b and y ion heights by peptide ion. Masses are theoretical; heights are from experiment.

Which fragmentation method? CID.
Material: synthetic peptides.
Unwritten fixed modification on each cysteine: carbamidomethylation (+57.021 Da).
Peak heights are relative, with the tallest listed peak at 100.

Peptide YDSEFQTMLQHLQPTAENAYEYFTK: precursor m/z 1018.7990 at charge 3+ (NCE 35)
(344.1711 1) = y5 2+
(366.1296 1) = b3
(395.2289 3) = y3
(461.2213 1) = y7 2+
(495.1722 4) = b4
(518.2427 1) = y8 2+
(558.2922 7) = y4
(582.7640 1) = y9 2+
(642.2406 6) = b5
(687.3348 5) = y5
(690.7981 4) = b11 2+
(717.3328 100) = y12 2+
(747.3401 10) = b12 2+
(770.2991 9) = b6
(781.3621 6) = y13 2+
(811.3694 58) = b13 2+
(850.3981 14) = y6
(859.8958 3) = b14 2+
(871.3469 5) = b7
(906.4336 27) = y15 2+
(910.4196 5) = b15 2+
(921.4352 15) = y7
(945.9382 11) = b16 2+
(970.4629 17) = y16 2+
(1002.3873 14) = b8
(1010.4595 6) = b17 2+
(1027.0049 3) = y17 2+
(1035.4781 11) = y8
(1067.4810 2) = b18 2+
(1115.4714 5) = b9
(1164.5208 12) = y9
(1235.5579 15) = y10
(1243.5299 5) = b10
(1336.6056 7) = y11
(1345.1338 8) = y22 2+
(1380.5889 5) = b11
(1404.1183 2) = b23 2+
(1433.6583 99) = y12
(1446.1632 3) = y24 2+
(1493.6730 6) = b12
(1561.7169 4) = y13
(1621.7316 27) = b13
(1674.8010 1) = y14
(1811.8599 1) = y15
(1890.8690 1) = b16

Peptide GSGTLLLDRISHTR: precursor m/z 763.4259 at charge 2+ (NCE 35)
(276.1666 10) = y2
(303.1299 4) = b4
(413.2256 13) = y3
(416.2140 8) = b5
(442.7385 2) = y7 2+
(457.2587 2) = b9 2+
(499.2805 6) = y8 2+
(500.2576 37) = y4
(529.2980 11) = b6
(555.8226 13) = y9 2+
(557.3168 2) = b11 2+
(612.3646 18) = y10 2+
(613.3416 100) = y5
(625.8462 11) = b12 2+
(642.3821 16) = b7
(662.8884 13) = y11 2+
(676.3701 21) = b13 2+
(691.3992 33) = y12 2+
(757.4091 2) = b8
(769.4427 33) = y6
(884.4697 5) = y7
(913.5101 24) = b9
(997.5538 4) = y8
(1026.5942 19) = b10
(1110.6378 2) = y9
(1113.6262 18) = b11
(1223.7219 2) = y10
(1250.6852 15) = b12
(1324.7695 5) = y11
(1351.7328 28) = b13
(1381.7910 1) = y12

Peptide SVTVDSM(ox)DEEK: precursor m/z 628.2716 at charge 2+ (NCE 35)
(187.1077 6) = b2
(276.1554 3) = y2
(288.1554 11) = b3
(334.1338 1) = y5 2+
(377.6498 1) = y6 2+
(387.2238 7) = b4
(405.1980 2) = y3
(435.1633 1) = y7 2+
(484.6975 4) = y8 2+
(502.2508 7) = b5
(520.2249 7) = y4
(535.2213 100) = y9 2+
(584.7556 2) = y10 2+
(589.2828 2) = b6
(667.2603 6) = y5
(736.3182 2) = b7
(754.2924 24) = y6
(851.3452 6) = b8
(869.3193 100) = y7
(968.3877 28) = y8
(980.3877 3) = b9
(1069.4354 61) = y9
(1109.4303 4) = b10
(1168.5038 1) = y10

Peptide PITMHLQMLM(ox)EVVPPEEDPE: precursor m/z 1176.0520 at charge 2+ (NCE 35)
(360.1401 1) = y3
(443.2323 1) = b4
(489.1827 1) = y4
(580.2912 1) = b5
(606.8005 1) = b10 2+
(618.2253 1) = y5
(693.3752 1) = b6
(715.2781 1) = y6
(720.8560 1) = b12 2+
(770.3903 1) = b13 2+
(812.3309 100) = y7
(821.4338 1) = b7
(911.3993 10) = y8
(931.9643 1) = b16 2+
(952.4743 1) = b8
(954.9395 1) = y16 2+
(996.4856 2) = b17 2+
(1010.4677 2) = y9
(1020.4598 1) = y17 2+
(1053.9990 3) = b18 2+
(1065.5583 2) = b9
(1070.9836 1) = y18 2+
(1139.5103 1) = y10
(1212.5938 4) = b10
(1341.6364 2) = b11
(1399.6298 1) = y12
(1440.7048 12) = b12
(1530.6702 1) = y13
(1539.7732 97) = b13
(1636.8259 1) = b14

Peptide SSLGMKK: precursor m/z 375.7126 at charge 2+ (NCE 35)
(147.1128 29) = y1
(175.0713 32) = b2
(232.1385 1) = y4 2+
(275.2078 6) = y2
(288.1554 3) = b3
(288.6805 35) = y5 2+
(302.6598 1) = b6 2+
(332.1965 24) = y6 2+
(345.1768 8) = b4
(406.2483 8) = y3
(463.2697 100) = y4
(476.2173 7) = b5
(576.3538 80) = y5
(604.3123 6) = b6
(663.3858 6) = y6

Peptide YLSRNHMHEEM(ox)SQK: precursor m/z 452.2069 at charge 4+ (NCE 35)
(138.0893 1) = y2 2+
(147.1128 1) = y1
(181.6053 1) = y3 2+
(255.1230 1) = y4 2+
(260.6476 1) = b4 2+
(275.1714 1) = y2
(277.1547 4) = b2
(301.4816 1) = b7 3+
(302.1325 1) = y7 3+
(317.6690 1) = b5 2+
(319.6443 1) = y5 2+
(347.1679 1) = b8 3+
(362.2034 2) = y3
(364.1867 1) = b3
(384.1656 1) = y6 2+
(386.1985 2) = b6 2+
(390.1821 2) = b9 3+
(391.4990 2) = y9 3+
(429.5133 1) = y10 3+
(433.1963 6) = b10 3+
(451.7187 1) = b7 2+
(452.6951 1) = y7 2+
(482.2081 2) = b11 3+
(509.2388 3) = y4
(511.2188 100) = b12 3+
(518.2153 3) = y8 2+
(520.2482 3) = b8 2+
(520.2878 3) = b4
(553.9049 1) = b13 3+
(584.7695 2) = b9 2+
(586.7448 1) = y9 2+
(634.3307 1) = b5
(638.2814 1) = y5
(643.7662 1) = y10 2+
(649.2908 1) = b10 2+
(722.8085 1) = b11 2+
(765.3328 1) = y12 2+
(766.3245 1) = b12 2+
(767.3240 1) = y6
(771.3896 1) = b6
(902.4301 1) = b7
(904.3829 1) = y7
(1035.4233 1) = y8
(1039.4890 1) = b8

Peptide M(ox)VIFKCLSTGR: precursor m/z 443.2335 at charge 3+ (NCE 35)
(167.0977 1) = y3 2+
(175.1190 5) = y1
(210.6137 3) = y4 2+
(232.1404 3) = y2
(247.1111 12) = b2
(267.1557 2) = y5 2+
(318.1829 3) = b5 2+
(333.1881 11) = y3
(347.1711 3) = y6 2+
(360.1952 10) = b3
(398.1982 7) = b6 2+
(411.2185 23) = y7 2+
(420.2201 19) = y4
(454.7403 5) = b7 2+
(484.7527 25) = y8 2+
(498.2563 7) = b8 2+
(507.2636 5) = b4
(533.3042 7) = y5
(541.2948 100) = y9 2+
(577.2908 4) = b10 2+
(590.8290 9) = y10 2+
(635.3585 3) = b5
(693.3348 2) = y6
(795.3892 2) = b6
(821.4298 1) = y7
(908.4733 1) = b7
(995.5052 1) = b8

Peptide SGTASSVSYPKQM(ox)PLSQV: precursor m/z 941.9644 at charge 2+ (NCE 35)
(317.1456 1) = b4
(333.1768 3) = y3
(404.1776 2) = b5
(446.2609 1) = y4
(491.2096 4) = b6
(522.2813 3) = y9 2+
(533.2642 1) = b11 2+
(543.3137 22) = y5
(590.2780 12) = b7
(597.2935 3) = b12 2+
(603.8130 1) = y10 2+
(647.3290 4) = y11 2+
(677.3101 4) = b8
(690.3491 12) = y6
(696.8632 3) = y12 2+
(719.3376 2) = b14 2+
(740.3792 5) = y13 2+
(775.8796 5) = b15 2+
(783.8953 4) = y14 2+
(818.4077 7) = y7
(819.3956 11) = b16 2+
(819.4138 11) = y15 2+
(840.3734 21) = b9
(869.9376 5) = y16 2+
(883.4249 20) = b17 2+
(898.4484 8) = y17 2+
(946.5026 1) = y8
(1043.5554 100) = y9
(1065.5211 2) = b11
(1193.5797 4) = b12
(1206.6188 25) = y10
(1293.6508 49) = y11
(1340.6151 35) = b13
(1392.7191 10) = y12
(1437.6678 1) = b14
(1479.7512 7) = y13
(1550.7520 11) = b15
(1566.7832 3) = y14
(1637.7839 15) = b16
(1637.8203 15) = y15

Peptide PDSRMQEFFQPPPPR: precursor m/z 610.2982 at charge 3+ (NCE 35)
(175.1190 1) = y1
(185.1159 1) = y3 2+
(213.0870 1) = b2
(233.6423 4) = y4 2+
(272.1717 1) = y2
(282.1686 27) = y5 2+
(294.1339 1) = b5 2+
(300.1190 1) = b3
(346.1979 1) = y6 2+
(358.1632 1) = b6 2+
(369.2245 5) = y3
(419.7321 2) = y7 2+
(422.6845 3) = b7 2+
(456.2201 1) = b4
(466.2773 16) = y4
(493.2664 1) = y8 2+
(496.2187 11) = b8 2+
(557.7877 2) = y9 2+
(563.3300 100) = y5
(569.7529 11) = b9 2+
(587.2606 3) = b5
(633.7822 95) = b10 2+
(682.3086 11) = b11 2+
(687.3372 1) = y11 2+
(691.3886 9) = y6
(715.3192 4) = b6
(730.8350 3) = b12 2+
(765.3878 1) = y12 2+
(779.3614 2) = b13 2+
(808.9037 3) = y13 2+
(838.4570 3) = y7
(844.3618 5) = b7
(866.4172 2) = y14 2+
(985.5254 1) = y8
(991.4302 7) = b8
(1114.5680 1) = y9
(1138.4987 6) = b9
(1266.5571 10) = b10

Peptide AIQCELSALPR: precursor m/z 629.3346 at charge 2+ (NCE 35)
(175.1190 1) = y1
(185.1284 1) = b2
(272.1661 88) = y5 2+
(272.1717 88) = y2
(313.1870 6) = b3
(385.2558 67) = y3
(456.2929 24) = y4
(473.2177 4) = b4
(473.2448 4) = y8 2+
(537.2740 58) = y9 2+
(543.3250 44) = y5
(593.8161 2) = y10 2+
(602.2603 12) = b5
(656.4090 16) = y6
(715.3444 26) = b6
(785.4516 15) = y7
(802.3763 17) = b7
(873.4135 42) = b8
(945.4822 33) = y8
(986.4976 100) = b9
(1073.5408 10) = y9
(1083.5503 2) = b10

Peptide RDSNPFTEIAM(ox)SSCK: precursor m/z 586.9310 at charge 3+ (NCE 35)
(180.0873 1) = b3 2+
(237.1088 1) = b4 2+
(241.1074 1) = y4 2+
(272.1353 1) = b2
(285.6352 7) = b5 2+
(307.1435 18) = y2
(350.1436 7) = y6 2+
(359.1674 12) = b3
(359.1694 12) = b6 2+
(394.1755 17) = y3
(406.6857 6) = y7 2+
(409.6932 16) = b7 2+
(471.2070 12) = y8 2+
(473.2103 41) = b4
(474.2145 38) = b8 2+
(481.2075 32) = y4
(521.7308 34) = y9 2+
(530.7565 100) = b9 2+
(566.2751 46) = b10 2+
(570.2631 12) = b5
(595.2650 1) = y10 2+
(628.2429 38) = y5
(639.7928 43) = b11 2+
(643.7914 5) = y11 2+
(683.3088 33) = b12 2+
(699.2800 89) = y6
(717.3315 25) = b6
(726.8248 15) = b13 2+
(744.3289 3) = y13 2+
(806.8401 28) = b14 2+
(812.3641 16) = y7
(818.3792 8) = b7
(941.4067 11) = y8
(947.4218 38) = b8
(1042.4543 12) = y9
(1060.5059 6) = b9
(1131.5430 2) = b10
(1286.5756 1) = y11